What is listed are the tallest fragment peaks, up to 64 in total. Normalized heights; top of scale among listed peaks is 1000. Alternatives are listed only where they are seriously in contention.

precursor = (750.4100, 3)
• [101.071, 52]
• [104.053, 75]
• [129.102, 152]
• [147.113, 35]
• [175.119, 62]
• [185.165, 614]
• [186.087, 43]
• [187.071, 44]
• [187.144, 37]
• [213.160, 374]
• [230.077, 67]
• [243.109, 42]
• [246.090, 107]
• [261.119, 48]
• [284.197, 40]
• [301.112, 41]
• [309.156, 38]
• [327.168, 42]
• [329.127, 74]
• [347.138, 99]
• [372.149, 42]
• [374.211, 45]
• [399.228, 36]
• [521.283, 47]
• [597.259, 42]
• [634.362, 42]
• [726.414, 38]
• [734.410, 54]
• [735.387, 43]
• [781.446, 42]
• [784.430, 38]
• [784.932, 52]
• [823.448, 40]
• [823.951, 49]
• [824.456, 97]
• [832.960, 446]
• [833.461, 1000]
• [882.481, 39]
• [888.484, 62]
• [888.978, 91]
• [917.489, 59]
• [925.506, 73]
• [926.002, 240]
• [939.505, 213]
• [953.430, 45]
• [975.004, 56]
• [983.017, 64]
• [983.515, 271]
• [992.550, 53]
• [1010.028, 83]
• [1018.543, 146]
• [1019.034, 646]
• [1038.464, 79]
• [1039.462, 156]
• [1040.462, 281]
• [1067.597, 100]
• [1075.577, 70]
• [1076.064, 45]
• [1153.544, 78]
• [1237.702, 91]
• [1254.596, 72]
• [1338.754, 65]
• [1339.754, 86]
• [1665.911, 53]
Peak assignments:
m/z 101.071: immonium Q
m/z 175.119: y1
m/z 185.165: a2
m/z 213.160: b2
m/z 284.197: b3
m/z 301.112: int. DGQ
m/z 309.156: int. QPT-H2O
m/z 327.168: int. QPT
m/z 372.149: int. ADGQ
m/z 374.211: y3
m/z 399.228: b4
m/z 521.283: y4
m/z 634.362: y5
m/z 781.446: y6
m/z 784.430: y14++
m/z 784.932: y14++ M+1
m/z 823.951: y15-H2O++
m/z 824.456: y15-NH3++
m/z 832.960: y15++
m/z 833.461: y15++ M+1
m/z 882.481: y7
m/z 888.484: y16-NH3++
m/z 888.978: y16-NH3++ M+1
m/z 925.506: y17++
m/z 926.002: y17++ M+1
m/z 939.505: y8
m/z 983.017: y18++
m/z 983.515: y18++ M+1
m/z 1010.028: y19-NH3++
m/z 1018.543: y19++
m/z 1067.597: y9
m/z 1237.702: y11
m/z 1338.754: y12
m/z 1339.754: y12 M+1
Assignment: VLADGQPTQTGLKGTFLFQAR as its M+1 isotope
Assignment confidence: 80%
Could also be: VLADGQPTQ[Deamidated]TGLKGTFLFQAR 5%
Either deamidation, or the instrument picked a heavier isotope.
Protein: Uncharacterized protein (Amuc_1985, B2UNT0)
Protein positions: 437-457
Protein's organism: Akkermansia muciniphila
Neutral mass: 2248.208 Da (M+1 peak)

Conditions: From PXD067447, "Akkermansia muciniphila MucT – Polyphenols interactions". Sample: Akkermansia muciniphila ATCC BAA-835. The sample: strain: MucT (ATCC BAA-835); material: cells; medium: basal medium; treatment: vehicle control; time: 12 h. The protein sample was treated with trypsin for digestion. Mass spectrometer Orbitrap Exploris 480, fragmentation HCD.